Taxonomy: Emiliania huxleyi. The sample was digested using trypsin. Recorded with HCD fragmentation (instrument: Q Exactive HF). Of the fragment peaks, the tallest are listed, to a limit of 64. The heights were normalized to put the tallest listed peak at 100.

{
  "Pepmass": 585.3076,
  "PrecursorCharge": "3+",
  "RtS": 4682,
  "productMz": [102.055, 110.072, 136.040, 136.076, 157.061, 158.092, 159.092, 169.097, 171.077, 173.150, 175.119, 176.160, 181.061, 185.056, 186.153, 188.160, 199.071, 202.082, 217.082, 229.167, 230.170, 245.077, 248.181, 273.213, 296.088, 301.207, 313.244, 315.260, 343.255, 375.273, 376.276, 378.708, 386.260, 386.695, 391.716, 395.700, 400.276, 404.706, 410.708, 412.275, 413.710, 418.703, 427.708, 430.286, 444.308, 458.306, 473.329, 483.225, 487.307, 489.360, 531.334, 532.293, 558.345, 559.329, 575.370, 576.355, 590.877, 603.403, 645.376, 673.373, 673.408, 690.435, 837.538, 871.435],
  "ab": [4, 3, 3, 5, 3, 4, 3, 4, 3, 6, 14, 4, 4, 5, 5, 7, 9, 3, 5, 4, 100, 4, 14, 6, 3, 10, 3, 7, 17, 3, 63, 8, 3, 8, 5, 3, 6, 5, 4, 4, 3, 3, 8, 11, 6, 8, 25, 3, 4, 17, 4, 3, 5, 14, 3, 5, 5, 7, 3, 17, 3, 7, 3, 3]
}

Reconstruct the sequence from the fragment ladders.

Precursor m/z = 585.3076, charge = 3+, neutral mass = 1752.901 Da.

Here is the y series, read from the C-terminus and starting from water plus a proton (19.018):
y1 376.276: +357.258 = K(+229.16)
y2 489.360: +113.084 = L/I
y3 603.403: +114.043 = N
y4 690.435: +87.032 = S
From the last y ion up to MH+: 1063.47 = a gap that this step does not resolve

Take a proton (1.007) as the start and read the b series from the N-terminus:
b1 343.255: +342.248 = L/I with the terminal +229.16
b2 430.286: +87.031 = S
b3 559.329: +129.043 = E
b4 673.373: +114.044 = N

Across the two ladders, b 673.373 to the complement of y 690.435: 391.11 = a gap that this step does not resolve

Together the steps give [TMT6plex]-LSEN<391.11>SNLK[TMT6plex], with each open stretch written as its mass. L is written for L/I.

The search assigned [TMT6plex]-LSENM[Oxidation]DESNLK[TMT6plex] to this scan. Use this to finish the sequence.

Gap 391.11 -> M[Oxidation]DE (391.105)
Calculated mass 1752.897 Da; observed 1752.901 Da.

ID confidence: 0.99
Peaks accounted for: y1 (376.276), y2 (489.360), y3 (603.403), y4 (690.435), b1 (343.255), b2 (430.286), b3 (559.329), b4 (673.373), y4-NH3 (673.408), b2-H2O (412.275), b6-CH4SO (871.435), a1 (315.260), a3 (531.334), a4 (645.376), imm E (102.055), tag ion (230.170)